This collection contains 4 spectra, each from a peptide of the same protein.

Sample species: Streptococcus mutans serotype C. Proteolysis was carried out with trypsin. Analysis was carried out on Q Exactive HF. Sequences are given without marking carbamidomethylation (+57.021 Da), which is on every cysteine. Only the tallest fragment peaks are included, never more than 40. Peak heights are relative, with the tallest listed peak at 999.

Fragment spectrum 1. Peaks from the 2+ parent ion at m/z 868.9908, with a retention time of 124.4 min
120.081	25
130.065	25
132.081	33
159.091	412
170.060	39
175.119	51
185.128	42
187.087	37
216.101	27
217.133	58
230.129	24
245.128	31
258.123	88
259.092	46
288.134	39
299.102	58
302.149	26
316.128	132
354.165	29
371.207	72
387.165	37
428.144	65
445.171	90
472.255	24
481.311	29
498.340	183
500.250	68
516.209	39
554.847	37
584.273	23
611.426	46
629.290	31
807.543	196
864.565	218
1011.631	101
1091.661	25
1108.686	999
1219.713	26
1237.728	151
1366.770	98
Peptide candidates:
1. LAWEEPFGPVLPIIR: high
Fragment assignments: y_1 +R (175.119), y_4 +PII (498.340), y_5 +L (611.426), y_7 +PV (807.543), y_8 +G (864.565), y_9 +F (1011.631), y_10 +P (1108.686), y_10^2 (554.847), y_11 +E (1237.728), y_12 +E (1366.770), b_2 +LA (185.128), b_3 +W (371.207), b_4 +E (500.250), b_5 +E (629.290), y_4-17 (481.311), y_10-17 (1091.661), y_11-18 (1219.713), a_4 (472.255), internal PF-28 (217.133), internal AW-28 (230.129), internal PF (245.128), internal AW (258.123), internal EE (259.092), internal WE-28 (288.134), internal PFG (302.149), internal WE (316.128), internal AWE (387.165), internal WEE (445.171), internal AWEE (516.209), imm(F) (120.081), imm(W) (159.091)

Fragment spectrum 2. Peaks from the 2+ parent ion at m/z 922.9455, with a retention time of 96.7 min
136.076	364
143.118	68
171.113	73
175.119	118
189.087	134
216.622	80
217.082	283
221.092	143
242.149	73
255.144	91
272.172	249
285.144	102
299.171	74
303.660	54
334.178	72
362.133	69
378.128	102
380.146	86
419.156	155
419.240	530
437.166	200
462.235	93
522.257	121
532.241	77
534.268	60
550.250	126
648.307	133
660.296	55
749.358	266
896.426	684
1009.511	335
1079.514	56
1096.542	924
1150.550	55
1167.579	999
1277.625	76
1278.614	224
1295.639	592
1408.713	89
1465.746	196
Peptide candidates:
1. SEYGLQASIFTNDFPR: high
Fragment assignments: y_1 +R (175.119), y_2 +P (272.172), y_3 +F (419.240), y_4 +D (534.268), y_5 +N (648.307), y_7 +FT (896.426), y_8 +I (1009.511), y_10 +AS (1167.579), y_11 +Q (1295.639), y_12 +L (1408.713), y_13 +G (1465.746), b_2 +SE (217.082), b_3 +Y (380.146), b_4 +G (437.166), b_5 +L (550.250), b_10 (1096.542), y_2-17 (255.144), y_10-17 (1150.550), y_11-18 (1277.625), y_11-17 (1278.614), b_3-18 (362.133), b_4-18 (419.156), b_5-18 (532.241), b_6-18 (660.296), b_10-17 (1079.514), a_2 (189.087), a_5 (522.257), internal GL-28 (143.118), internal GL (171.113), internal YG (221.092), internal LQ (242.149), internal GLQ (299.171), internal YGL (334.178), internal YGLQ (462.235), imm(Y) (136.076)

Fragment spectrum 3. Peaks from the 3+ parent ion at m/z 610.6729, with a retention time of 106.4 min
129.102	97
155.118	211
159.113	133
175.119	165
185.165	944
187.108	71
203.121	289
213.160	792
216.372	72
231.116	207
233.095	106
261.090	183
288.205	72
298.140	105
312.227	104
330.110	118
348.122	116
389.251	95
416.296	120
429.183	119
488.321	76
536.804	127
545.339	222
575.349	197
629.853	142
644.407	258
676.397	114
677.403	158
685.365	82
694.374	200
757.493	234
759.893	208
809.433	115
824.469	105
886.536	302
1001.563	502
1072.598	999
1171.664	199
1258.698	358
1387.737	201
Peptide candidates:
1. VLVMESVADELVEKIR: high
Fragment assignments: y_1 +R (175.119), y_2 +I (288.205), y_3 +K (416.296), y_4 +E (545.339), y_5 +V (644.407), y_6 +L (757.493), y_7 +E (886.536), y_8 +D (1001.563), y_9 +A (1072.598), y_9^2 (536.804), y_10 +V (1171.664), y_11 +S (1258.698), y_11^2 (629.853), y_12 +E (1387.737), y_12^2 (694.374), y_13^2 +M (759.893), y_14^2 +V (809.433), b_2 +VL (213.160), b_3 +V (312.227), y_12-18^2 (685.365), a_2 (185.165), internal SV-28 (159.113), internal SV (187.108), internal VM-28 (203.121), internal VM (231.116), internal ME-28 (233.095), internal ME (261.090), internal MES-18 (330.110), internal MES (348.122)
Likely interfering peptide: EADIKFDLAFTSVLTR/3 at m/z 609.33, with y_3 (389.251), y_4 (488.321), y_5 (575.349), y_6 (676.397)

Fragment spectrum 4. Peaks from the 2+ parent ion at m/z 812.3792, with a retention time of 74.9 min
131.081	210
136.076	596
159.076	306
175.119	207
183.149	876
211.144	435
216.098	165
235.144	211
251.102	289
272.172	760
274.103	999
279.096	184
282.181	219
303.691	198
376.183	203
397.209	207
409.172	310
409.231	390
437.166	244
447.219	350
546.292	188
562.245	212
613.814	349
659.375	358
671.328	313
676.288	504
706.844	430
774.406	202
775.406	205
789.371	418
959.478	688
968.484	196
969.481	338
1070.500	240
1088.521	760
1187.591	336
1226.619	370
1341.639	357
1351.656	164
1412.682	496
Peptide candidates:
1. SADYVEGLINDANDK: high
Fragment assignments: y_3 +NDK (376.183), y_4 +A (447.219), y_5 +D (562.245), y_6 +N (676.288), y_7 +I (789.371), y_9 +GL (959.478), y_10 +E (1088.521), y_11 +V (1187.591), b_2 +SA (159.076), b_3 +D (274.103), b_4 +Y (437.166), a_2 (131.081), a_4 (409.172), internal DY-28 (251.102), internal DY (279.096), imm(Y) (136.076)

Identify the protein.
NADP-dependent glyceraldehyde-3-phosphate dehydrogenase (gapN, Q59931).

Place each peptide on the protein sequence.
VLVMESVADELVEKIR (290-305), SADYVEGLINDANDK (330-344), LAWEEPFGPVLPIIR (373-387), SEYGLQASIFTNDFPR (401-416).

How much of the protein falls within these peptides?
Of 475 residues, they cover 62 (13%).